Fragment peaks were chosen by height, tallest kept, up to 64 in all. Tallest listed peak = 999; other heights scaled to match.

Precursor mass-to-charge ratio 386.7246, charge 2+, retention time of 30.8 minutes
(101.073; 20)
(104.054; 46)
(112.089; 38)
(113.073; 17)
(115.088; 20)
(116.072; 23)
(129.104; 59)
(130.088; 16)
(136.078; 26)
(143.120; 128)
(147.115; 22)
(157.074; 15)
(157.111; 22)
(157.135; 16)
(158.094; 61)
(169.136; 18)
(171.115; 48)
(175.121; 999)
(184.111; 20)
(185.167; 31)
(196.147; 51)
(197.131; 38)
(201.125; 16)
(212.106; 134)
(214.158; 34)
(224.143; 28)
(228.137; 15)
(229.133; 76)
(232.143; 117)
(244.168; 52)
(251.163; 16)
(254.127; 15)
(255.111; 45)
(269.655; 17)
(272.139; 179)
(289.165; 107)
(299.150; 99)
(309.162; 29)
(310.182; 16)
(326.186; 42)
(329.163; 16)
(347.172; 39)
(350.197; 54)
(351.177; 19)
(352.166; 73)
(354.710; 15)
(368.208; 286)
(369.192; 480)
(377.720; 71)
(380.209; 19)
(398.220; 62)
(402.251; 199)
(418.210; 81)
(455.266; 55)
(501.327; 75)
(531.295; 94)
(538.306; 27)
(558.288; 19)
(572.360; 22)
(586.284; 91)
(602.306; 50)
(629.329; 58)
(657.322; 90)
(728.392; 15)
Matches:
1. QLIEGGR (65%)
2. QLLADGR (20%)
Precursor neutral mass: 771.435 Da
Peaks accounted for, taking the likeliest candidate:
a1 101.073
immonium R-NH3 112.089
y1-H2O 157.111
y1-NH3 158.094
y1 175.121
a2 214.158
b2-H2O 224.143
y2 232.143
y3-NH3 272.139
y3 289.165
p-H2O^2 377.720
y4 418.210
y5 531.295

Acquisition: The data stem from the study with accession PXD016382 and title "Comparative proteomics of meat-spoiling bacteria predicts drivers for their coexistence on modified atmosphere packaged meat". Experimental condition: material: bacterial cells; medium: meat simulation medium; time: exponential growth phase. Protease for the digest: trypsin. Peptides were fragmented with HCD and the spectra were recorded on Q Exactive HF-X.